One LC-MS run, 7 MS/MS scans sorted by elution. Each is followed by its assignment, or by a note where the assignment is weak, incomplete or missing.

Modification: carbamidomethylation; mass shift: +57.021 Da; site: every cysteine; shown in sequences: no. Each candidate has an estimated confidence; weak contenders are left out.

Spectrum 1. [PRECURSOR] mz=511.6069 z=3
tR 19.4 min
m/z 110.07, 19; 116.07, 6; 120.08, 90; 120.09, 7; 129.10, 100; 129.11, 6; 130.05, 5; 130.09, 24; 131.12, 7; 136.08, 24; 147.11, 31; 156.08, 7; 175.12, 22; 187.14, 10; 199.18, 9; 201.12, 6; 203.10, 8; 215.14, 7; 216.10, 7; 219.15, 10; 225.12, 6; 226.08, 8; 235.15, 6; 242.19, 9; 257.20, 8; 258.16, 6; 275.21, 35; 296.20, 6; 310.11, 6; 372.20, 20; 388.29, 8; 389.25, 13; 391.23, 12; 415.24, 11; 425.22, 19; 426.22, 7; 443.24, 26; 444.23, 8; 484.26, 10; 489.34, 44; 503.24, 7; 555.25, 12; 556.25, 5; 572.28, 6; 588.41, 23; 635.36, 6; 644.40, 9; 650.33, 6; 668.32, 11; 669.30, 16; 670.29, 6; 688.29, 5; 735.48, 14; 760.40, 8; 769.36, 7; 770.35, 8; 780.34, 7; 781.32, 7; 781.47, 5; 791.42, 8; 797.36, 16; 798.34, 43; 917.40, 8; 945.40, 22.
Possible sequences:
* RTNAEN[-17.0265]EFVTIKK (75%)
* anything else (25%)
Peak assignments:
m/z 110.07, 19 [none]; 116.07, 6 [none]; 120.08, 90 [F immonium]; 120.09, 7 [none]; 129.10, 100 [y1-H2O+]; 129.11, 6 [a1+]; 130.05, 5 [none]; 130.09, 24 [y1-NH3+]; 131.12, 7 [none]; 136.08, 24 [none]; 147.11, 31 [y1+]; 156.08, 7 [none]; 175.12, 22 [none]; 187.14, 10 [internal-TI-CO]; 199.18, 9 [none]; 201.12, 6 [internal-VT]; 203.10, 8 [none]; 215.14, 7 [internal-TI]; 216.10, 7 [internal-TN]; 219.15, 10 [none]; 225.12, 6 [none]; 226.08, 8 [none]; 235.15, 6 [none]; 242.19, 9 [internal-IK]; 257.20, 8 [y2-H2O+]; 258.16, 6 [b2+]; 275.21, 35 [y2+]; 296.20, 6 [none]; 310.11, 6 [none]; 372.20, 20 [b3+]; 388.29, 8 [y3+]; 389.25, 13 [none]; 391.23, 12 [none]; 415.24, 11 [a4+]; 425.22, 19 [b4-H2O+]; 426.22, 7 [none]; 443.24, 26 [b4+]; 444.23, 8 [none]; 484.26, 10 [none]; 489.34, 44 [y4+]; 503.24, 7 [none]; 555.25, 12 [b5-NH3+]; 556.25, 5 [none]; 572.28, 6 [b5+]; 588.41, 23 [y5+]; 635.36, 6 [none]; 644.40, 9 [none]; 650.33, 6 [none]; 668.32, 11 [none]; 669.30, 16 [b6+]; 670.29, 6 [none]; 688.29, 5 [none]; 735.48, 14 [y6+]; 760.40, 8 [none]; 769.36, 7 [none]; 770.35, 8 [none]; 780.34, 7 [b7-H2O+]; 781.32, 7 [b7-NH3+]; 781.47, 5 [none]; 791.42, 8 [none]; 797.36, 16 [none]; 798.34, 43 [b7+]; 917.40, 8 [none]; 945.40, 22 [b8+].

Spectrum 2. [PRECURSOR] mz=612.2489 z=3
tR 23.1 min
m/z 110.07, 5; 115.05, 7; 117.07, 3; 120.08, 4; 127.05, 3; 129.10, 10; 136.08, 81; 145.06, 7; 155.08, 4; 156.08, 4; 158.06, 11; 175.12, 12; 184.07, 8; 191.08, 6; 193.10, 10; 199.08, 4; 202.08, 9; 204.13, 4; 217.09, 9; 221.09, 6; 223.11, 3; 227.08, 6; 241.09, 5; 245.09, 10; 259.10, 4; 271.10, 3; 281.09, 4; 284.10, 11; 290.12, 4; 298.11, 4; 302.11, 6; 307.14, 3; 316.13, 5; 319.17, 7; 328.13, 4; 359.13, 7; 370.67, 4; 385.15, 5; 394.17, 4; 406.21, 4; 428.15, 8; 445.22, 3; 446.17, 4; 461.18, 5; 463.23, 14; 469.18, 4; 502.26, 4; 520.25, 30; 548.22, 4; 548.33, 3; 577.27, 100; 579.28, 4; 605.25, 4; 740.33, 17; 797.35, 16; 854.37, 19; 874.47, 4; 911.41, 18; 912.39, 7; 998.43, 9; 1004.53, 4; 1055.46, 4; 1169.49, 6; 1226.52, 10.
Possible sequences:
* [+43.0058]-GGSGGSYGGGGSGGGYGGGSGSR (65%)
* anything else (35%)
Peak assignments:
m/z 110.07, 5 [none]; 115.05, 7 [internal-GG]; 117.07, 3 [internal-GS-CO]; 120.08, 4 [none]; 127.05, 3 [internal-GS-H2O]; 129.10, 10 [none]; 136.08, 81 [Y immonium]; 145.06, 7 [internal-GS]; 155.08, 4 [none]; 156.08, 4 [none]; 158.06, 11 [b2+]; 175.12, 12 [y1+]; 184.07, 8 [internal-GSG-H2O]; 191.08, 6 [none]; 193.10, 10 [internal-YG-CO]; 199.08, 4 [none]; 202.08, 9 [internal-GSG]; 204.13, 4 [none]; 217.09, 9 [a3+]; 221.09, 6 [internal-YG]; 223.11, 3 [y5-H2O++]; 227.08, 6 [b3-H2O+]; 241.09, 5 [none]; 245.09, 10 [b3+]; 259.10, 4 [internal-GSGG]; 271.10, 3 [none]; 281.09, 4 [none]; 284.10, 11 [b4-H2O+]; 290.12, 4 [none]; 298.11, 4 [none]; 302.11, 6 [b4+]; 307.14, 3 [none]; 316.13, 5 [none]; 319.17, 7 [y3+]; 328.13, 4 [none]; 359.13, 7 [b5+]; 370.67, 4 [y8++]; 385.15, 5 [none]; 394.17, 4 [none]; 406.21, 4 [y4+]; 428.15, 8 [b6-H2O+]; 445.22, 3 [y5-H2O+]; 446.17, 4 [b6+]; 461.18, 5 [none]; 463.23, 14 [y5+]; 469.18, 4 [none]; 502.26, 4 [none]; 520.25, 30 [y6+]; 548.22, 4 [none]; 548.33, 3 [none]; 577.27, 100 [y7+]; 579.28, 4 [none]; 605.25, 4 [y16-NH3++]; 740.33, 17 [y8+]; 797.35, 16 [y9+]; 854.37, 19 [y10+]; 874.47, 4 [none]; 911.41, 18 [y11+]; 912.39, 7 [none]; 998.43, 9 [y12+]; 1004.53, 4 [none]; 1055.46, 4 [y13+]; 1169.49, 6 [y15+]; 1226.52, 10 [y16+].

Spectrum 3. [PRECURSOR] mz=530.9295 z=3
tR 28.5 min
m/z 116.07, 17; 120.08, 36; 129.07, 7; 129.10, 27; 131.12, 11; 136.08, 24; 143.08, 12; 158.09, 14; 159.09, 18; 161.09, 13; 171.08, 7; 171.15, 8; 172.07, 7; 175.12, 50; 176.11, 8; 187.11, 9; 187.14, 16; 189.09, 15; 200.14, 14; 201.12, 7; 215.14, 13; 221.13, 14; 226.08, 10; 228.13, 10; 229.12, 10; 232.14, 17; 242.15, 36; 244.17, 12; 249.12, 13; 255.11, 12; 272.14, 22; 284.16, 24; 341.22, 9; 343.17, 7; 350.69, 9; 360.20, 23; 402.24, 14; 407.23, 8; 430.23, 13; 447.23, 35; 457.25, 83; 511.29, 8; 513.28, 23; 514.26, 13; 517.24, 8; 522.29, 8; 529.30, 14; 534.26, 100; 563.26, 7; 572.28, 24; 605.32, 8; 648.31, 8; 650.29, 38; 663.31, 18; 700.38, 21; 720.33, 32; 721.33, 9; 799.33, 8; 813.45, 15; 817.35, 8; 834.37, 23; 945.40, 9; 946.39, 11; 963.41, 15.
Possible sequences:
* STIQVVENGESSQGR (99%)
Calculated mass: 1589.7645 Da | Mass error: +1.3 ppm | Protein: Uromodulin (UMOD, P07911) | Organism: Homo sapiens
Peak assignments:
m/z 116.07, 17 [none]; 120.08, 36 [none]; 129.07, 7 [none]; 129.10, 27 [none]; 131.12, 11 [none]; 136.08, 24 [none]; 143.08, 12 [none]; 158.09, 14 [y1-NH3+]; 159.09, 18 [none]; 161.09, 13 [a2+]; 171.08, 7 [b2-H2O+]; 171.15, 8 [none]; 172.07, 7 [internal-NG]; 175.12, 50 [y1+]; 176.11, 8 [none]; 187.11, 9 [none]; 187.14, 16 [internal-TI-CO]; 189.09, 15 [b2+]; 200.14, 14 [internal-QV-CO]; 201.12, 7 [internal-VE-CO]; 215.14, 13 [internal-TI]; 221.13, 14 [none]; 226.08, 10 [none]; 228.13, 10 [internal-QV]; 229.12, 10 [internal-VE]; 232.14, 17 [y2+]; 242.15, 36 [internal-IQ]; 244.17, 12 [none]; 249.12, 13 [none]; 255.11, 12 [none]; 272.14, 22 [none]; 284.16, 24 [b3-H2O+]; 341.22, 9 [internal-IQV]; 343.17, 7 [y3-NH3+]; 350.69, 9 [none]; 360.20, 23 [y3+]; 402.24, 14 [none]; 407.23, 8 [none]; 430.23, 13 [b4+]; 447.23, 35 [y4+]; 457.25, 83 [none]; 511.29, 8 [b5-H2O+]; 513.28, 23 [none]; 514.26, 13 [none]; 517.24, 8 [y5-NH3+]; 522.29, 8 [none]; 529.30, 14 [b5+]; 534.26, 100 [y5+]; 563.26, 7 [none]; 572.28, 24 [none]; 605.32, 8 [none]; 648.31, 8 [none]; 650.29, 38 [none]; 663.31, 18 [y6+]; 700.38, 21 [none]; 720.33, 32 [y7+]; 721.33, 9 [none]; 799.33, 8 [none]; 813.45, 15 [none]; 817.35, 8 [y8-NH3+]; 834.37, 23 [y8+]; 945.40, 9 [y9-H2O+]; 946.39, 11 [y9-NH3+]; 963.41, 15 [y9+].

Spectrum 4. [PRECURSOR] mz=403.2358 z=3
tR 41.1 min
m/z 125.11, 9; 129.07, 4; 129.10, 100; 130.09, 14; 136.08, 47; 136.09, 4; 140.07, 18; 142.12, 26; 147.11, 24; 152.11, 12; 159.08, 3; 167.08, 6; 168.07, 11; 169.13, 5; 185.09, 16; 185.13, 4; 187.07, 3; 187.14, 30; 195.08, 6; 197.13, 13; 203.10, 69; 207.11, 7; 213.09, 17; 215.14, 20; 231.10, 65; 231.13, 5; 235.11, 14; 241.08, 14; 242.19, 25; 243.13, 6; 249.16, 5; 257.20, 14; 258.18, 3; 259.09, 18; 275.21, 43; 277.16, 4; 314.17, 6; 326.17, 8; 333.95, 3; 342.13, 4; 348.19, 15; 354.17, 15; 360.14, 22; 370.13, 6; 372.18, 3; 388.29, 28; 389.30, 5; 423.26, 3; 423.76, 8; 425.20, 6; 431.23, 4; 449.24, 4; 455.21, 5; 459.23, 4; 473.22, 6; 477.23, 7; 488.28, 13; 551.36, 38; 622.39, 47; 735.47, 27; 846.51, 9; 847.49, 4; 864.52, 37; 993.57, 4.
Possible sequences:
* LTEELAYLKK (99%)
Calculated mass: 1206.6860 Da | Mass error: -0.3 ppm | Protein: Keratin, type I cytoskeletal 10 (KRT10, P13645) | Organism: Homo sapiens
Peak assignments:
m/z 125.11, 9 [none]; 129.07, 4 [none]; 129.10, 100 [y1-H2O+]; 130.09, 14 [y1-NH3+]; 136.08, 47 [Y immonium]; 136.09, 4 [none]; 140.07, 18 [none]; 142.12, 26 [none]; 147.11, 24 [y1+]; 152.11, 12 [none]; 159.08, 3 [none]; 167.08, 6 [none]; 168.07, 11 [none]; 169.13, 5 [none]; 185.09, 16 [none]; 185.13, 4 [internal-LA]; 187.07, 3 [none]; 187.14, 30 [a2+]; 195.08, 6 [none]; 197.13, 13 [b2-H2O+]; 203.10, 69 [internal-TE-CO]; 207.11, 7 [internal-AY-CO]; 213.09, 17 [internal-TE-H2O]; 215.14, 20 [b2+]; 231.10, 65 [internal-TE]; 231.13, 5 [none]; 235.11, 14 [internal-AY]; 241.08, 14 [internal-EE-H2O]; 242.19, 25 [internal-LK]; 243.13, 6 [internal-EL]; 249.16, 5 [internal-YL-CO]; 257.20, 14 [y2-H2O+]; 258.18, 3 [y2-NH3+]; 259.09, 18 [internal-EE]; 275.21, 43 [y2+]; 277.16, 4 [internal-YL]; 314.17, 6 [internal-ELA]; 326.17, 8 [b3-H2O+]; 333.95, 3 [none]; 342.13, 4 [internal-TEE-H2O]; 348.19, 15 [internal-LAY]; 354.17, 15 [internal-EEL-H2O]; 360.14, 22 [internal-TEE]; 370.13, 6 [none]; 372.18, 3 [internal-EEL]; 388.29, 28 [y3+]; 389.30, 5 [none]; 423.26, 3 [none]; 423.76, 8 [y7-H2O++]; 425.20, 6 [none]; 431.23, 4 [none]; 449.24, 4 [none]; 455.21, 5 [b4-H2O+]; 459.23, 4 [none]; 473.22, 6 [b4+]; 477.23, 7 [internal-ELAY]; 488.28, 13 [y8-H2O++]; 551.36, 38 [y4+]; 622.39, 47 [y5+]; 735.47, 27 [y6+]; 846.51, 9 [y7-H2O+]; 847.49, 4 [y7-NH3+]; 864.52, 37 [y7+]; 993.57, 4 [y8+].

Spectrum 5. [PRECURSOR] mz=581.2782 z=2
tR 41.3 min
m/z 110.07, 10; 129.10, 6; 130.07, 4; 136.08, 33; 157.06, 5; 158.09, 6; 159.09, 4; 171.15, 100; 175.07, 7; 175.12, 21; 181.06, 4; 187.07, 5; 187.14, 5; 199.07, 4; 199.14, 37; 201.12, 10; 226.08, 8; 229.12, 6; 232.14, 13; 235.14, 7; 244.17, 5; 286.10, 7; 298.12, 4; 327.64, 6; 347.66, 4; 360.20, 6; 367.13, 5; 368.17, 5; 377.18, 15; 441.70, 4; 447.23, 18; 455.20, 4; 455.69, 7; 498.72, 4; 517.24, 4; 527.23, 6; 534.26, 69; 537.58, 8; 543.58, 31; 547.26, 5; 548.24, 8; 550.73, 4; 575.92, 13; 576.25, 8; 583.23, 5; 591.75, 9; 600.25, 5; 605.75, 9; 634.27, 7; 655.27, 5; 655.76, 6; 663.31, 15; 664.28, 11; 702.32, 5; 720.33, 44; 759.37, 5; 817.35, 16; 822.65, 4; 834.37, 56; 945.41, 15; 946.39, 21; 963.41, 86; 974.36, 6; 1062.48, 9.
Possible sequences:
* VVENGESSQGR (99%)
Calculated mass: 1160.5422 Da | Mass error: -0.3 ppm | Protein: Uromodulin (UMOD, P07911) | Organism: Homo sapiens
Peak assignments:
m/z 110.07, 10 [none]; 129.10, 6 [none]; 130.07, 4 [none]; 136.08, 33 [none]; 157.06, 5 [internal-SS-H2O]; 158.09, 6 [y1-NH3+]; 159.09, 4 [none]; 171.15, 100 [a2+]; 175.07, 7 [internal-SS]; 175.12, 21 [y1+]; 181.06, 4 [none]; 187.07, 5 [internal-GE]; 187.14, 5 [none]; 199.07, 4 [none]; 199.14, 37 [b2+]; 201.12, 10 [internal-VE-CO]; 226.08, 8 [none]; 229.12, 6 [internal-VE]; 232.14, 13 [y2+]; 235.14, 7 [none]; 244.17, 5 [none]; 286.10, 7 [none]; 298.12, 4 [none]; 327.64, 6 [none]; 347.66, 4 [none]; 360.20, 6 [y3+]; 367.13, 5 [none]; 368.17, 5 [none]; 377.18, 15 [none]; 441.70, 4 [none]; 447.23, 18 [y4+]; 455.20, 4 [none]; 455.69, 7 [none]; 498.72, 4 [none]; 517.24, 4 [y5-NH3+]; 527.23, 6 [none]; 534.26, 69 [y5+]; 537.58, 8 [none]; 543.58, 31 [none]; 547.26, 5 [none]; 548.24, 8 [none]; 550.73, 4 [none]; 575.92, 13 [none]; 576.25, 8 [none]; 583.23, 5 [none]; 591.75, 9 [none]; 600.25, 5 [none]; 605.75, 9 [none]; 634.27, 7 [none]; 655.27, 5 [none]; 655.76, 6 [none]; 663.31, 15 [y6+]; 664.28, 11 [none]; 702.32, 5 [y7-H2O+]; 720.33, 44 [y7+]; 759.37, 5 [none]; 817.35, 16 [y8-NH3+]; 822.65, 4 [none]; 834.37, 56 [y8+]; 945.41, 15 [y9-H2O+]; 946.39, 21 [y9-NH3+]; 963.41, 86 [y9+]; 974.36, 6 [none]; 1062.48, 9 [y10+].

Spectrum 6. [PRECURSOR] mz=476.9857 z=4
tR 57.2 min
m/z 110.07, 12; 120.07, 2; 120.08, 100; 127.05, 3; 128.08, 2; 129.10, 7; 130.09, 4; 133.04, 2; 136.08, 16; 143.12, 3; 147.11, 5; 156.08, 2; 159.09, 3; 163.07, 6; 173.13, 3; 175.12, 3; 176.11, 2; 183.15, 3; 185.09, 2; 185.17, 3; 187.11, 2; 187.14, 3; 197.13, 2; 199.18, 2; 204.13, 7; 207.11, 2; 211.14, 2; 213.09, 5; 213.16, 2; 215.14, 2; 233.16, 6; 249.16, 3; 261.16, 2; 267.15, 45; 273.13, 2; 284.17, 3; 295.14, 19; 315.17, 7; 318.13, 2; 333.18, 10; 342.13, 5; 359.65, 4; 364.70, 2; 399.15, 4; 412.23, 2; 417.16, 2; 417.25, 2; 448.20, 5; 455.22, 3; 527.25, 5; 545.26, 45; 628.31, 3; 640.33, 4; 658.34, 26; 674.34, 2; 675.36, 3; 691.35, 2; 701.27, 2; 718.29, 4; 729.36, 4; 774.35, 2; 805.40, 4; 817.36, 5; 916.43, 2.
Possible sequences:
* [+43.0058]-HHLGDDVVLFTTDGAHK (85%)
* anything else (15%)
Calculated mass: 1903.9177 Da | Mass error: -2.1 ppm | Protein: Beta-galactosidase (GLB1, P16278) | Organism: Homo sapiens
Peak assignments:
m/z 110.07, 12 [H immonium]; 120.07, 2 [none]; 120.08, 100 [F immonium]; 127.05, 3 [none]; 128.08, 2 [none]; 129.10, 7 [y1-H2O+]; 130.09, 4 [y1-NH3+]; 133.04, 2 [none]; 136.08, 16 [none]; 143.12, 3 [none]; 147.11, 5 [y1+]; 156.08, 2 [none]; 159.09, 3 [none]; 163.07, 6 [none]; 173.13, 3 [none]; 175.12, 3 [none]; 176.11, 2 [none]; 183.15, 3 [none]; 185.09, 2 [none]; 185.17, 3 [internal-VL-CO]; 187.11, 2 [none]; 187.14, 3 [none]; 197.13, 2 [none]; 199.18, 2 [none]; 204.13, 7 [none]; 207.11, 2 [none]; 211.14, 2 [none]; 213.09, 5 [none]; 213.16, 2 [internal-VL]; 215.14, 2 [none]; 233.16, 6 [internal-LF-CO]; 249.16, 3 [none]; 261.16, 2 [internal-LF]; 267.15, 45 [y2-NH3+]; 273.13, 2 [none]; 284.17, 3 [y2+]; 295.14, 19 [none]; 315.17, 7 [none]; 318.13, 2 [b2+]; 333.18, 10 [none]; 342.13, 5 [none]; 359.65, 4 [b6++]; 364.70, 2 [none]; 399.15, 4 [none]; 412.23, 2 [y4+]; 417.16, 2 [none]; 417.25, 2 [none]; 448.20, 5 [none]; 455.22, 3 [none]; 527.25, 5 [y5+]; 545.26, 45 [none]; 628.31, 3 [y6+]; 640.33, 4 [none]; 658.34, 26 [none]; 674.34, 2 [none]; 675.36, 3 [none]; 691.35, 2 [none]; 701.27, 2 [none]; 718.29, 4 [b6+]; 729.36, 4 [y7+]; 774.35, 2 [none]; 805.40, 4 [none]; 817.36, 5 [b7+]; 916.43, 2 [b8+].

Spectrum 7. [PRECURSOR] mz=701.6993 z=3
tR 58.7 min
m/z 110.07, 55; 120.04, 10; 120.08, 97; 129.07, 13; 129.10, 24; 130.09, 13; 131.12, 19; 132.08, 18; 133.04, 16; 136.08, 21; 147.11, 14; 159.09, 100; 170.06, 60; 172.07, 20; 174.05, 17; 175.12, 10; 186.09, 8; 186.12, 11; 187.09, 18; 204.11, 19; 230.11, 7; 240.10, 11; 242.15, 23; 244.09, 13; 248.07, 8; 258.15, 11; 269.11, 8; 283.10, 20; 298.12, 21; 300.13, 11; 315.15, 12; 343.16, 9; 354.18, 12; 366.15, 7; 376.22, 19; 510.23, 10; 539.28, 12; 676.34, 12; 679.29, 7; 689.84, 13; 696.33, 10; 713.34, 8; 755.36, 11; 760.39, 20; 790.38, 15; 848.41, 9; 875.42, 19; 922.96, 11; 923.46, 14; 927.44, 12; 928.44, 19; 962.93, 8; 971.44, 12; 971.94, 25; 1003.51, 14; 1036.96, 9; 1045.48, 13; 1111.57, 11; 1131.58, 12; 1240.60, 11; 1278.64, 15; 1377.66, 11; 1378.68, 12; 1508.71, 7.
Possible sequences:
* LQQDVLQFQKN[+0.9840]QTNLER (65%)
* LQQDVLQFQKNQTN[+0.9840]LER (15%)
* LQQDVLQFQKNQ[+0.9840]TNLER (5%)
Protein: Golgi membrane protein 1 (GOLM1, Q8NBJ4) | Organism: Homo sapiens
Peak assignments (top candidate):
m/z 110.07, 55 [none]; 120.04, 10 [none]; 120.08, 97 [F immonium]; 129.07, 13 [none]; 129.10, 24 [none]; 130.09, 13 [none]; 131.12, 19 [none]; 132.08, 18 [none]; 133.04, 16 [none]; 136.08, 21 [none]; 147.11, 14 [none]; 159.09, 100 [none]; 170.06, 60 [none]; 172.07, 20 [none]; 174.05, 17 [none]; 175.12, 10 [y1+]; 186.09, 8 [none]; 186.12, 11 [none]; 187.09, 18 [none]; 204.11, 19 [none]; 230.11, 7 [none]; 240.10, 11 [none]; 242.15, 23 [b2+]; 244.09, 13 [none]; 248.07, 8 [none]; 258.15, 11 [none]; 269.11, 8 [none]; 283.10, 20 [none]; 298.12, 21 [none]; 300.13, 11 [none]; 315.15, 12 [none]; 343.16, 9 [none]; 354.18, 12 [none]; 366.15, 7 [none]; 376.22, 19 [none]; 510.23, 10 [none]; 539.28, 12 [none]; 676.34, 12 [none]; 679.29, 7 [none]; 689.84, 13 [none]; 696.33, 10 [none]; 713.34, 8 [none]; 755.36, 11 [none]; 760.39, 20 [y6+]; 790.38, 15 [none]; 848.41, 9 [none]; 875.42, 19 [y7+]; 922.96, 11 [y15-NH3++]; 923.46, 14 [y15-NH3++ isotope]; 927.44, 12 [none]; 928.44, 19 [none]; 962.93, 8 [none]; 971.44, 12 [none]; 971.94, 25 [none]; 1003.51, 14 [y8+]; 1036.96, 9 [none]; 1045.48, 13 [none]; 1111.57, 11 [none]; 1131.58, 12 [y9+]; 1240.60, 11 [none]; 1278.64, 15 [y10+]; 1377.66, 11 [none]; 1378.68, 12 [none]; 1508.71, 7 [none].

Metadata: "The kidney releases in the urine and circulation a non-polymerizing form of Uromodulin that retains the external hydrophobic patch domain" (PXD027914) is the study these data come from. The sample originates from Homo sapiens. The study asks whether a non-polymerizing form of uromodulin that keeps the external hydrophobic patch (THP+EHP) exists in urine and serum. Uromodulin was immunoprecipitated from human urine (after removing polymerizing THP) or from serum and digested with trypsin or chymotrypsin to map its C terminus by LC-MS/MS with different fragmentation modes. Immunoprecipitation with anti-THP+EHP antibody; urea denaturation, TCEP reduction, chloroacetamide alkylation, PNGase F deglycosylation, trypsin/LysC or chymotrypsin digestion, C18 cleanup; Orbitrap Fusion Lumos (CID or EThcD) or Exploris 480 with FAIMS. Sample details: material: urine; method: Orbitrap Exploris 480, FAIMS 3 compensation voltages, 180 min gradient. Proteins were cut into peptides with trypsin. Fragmentation used: HCD.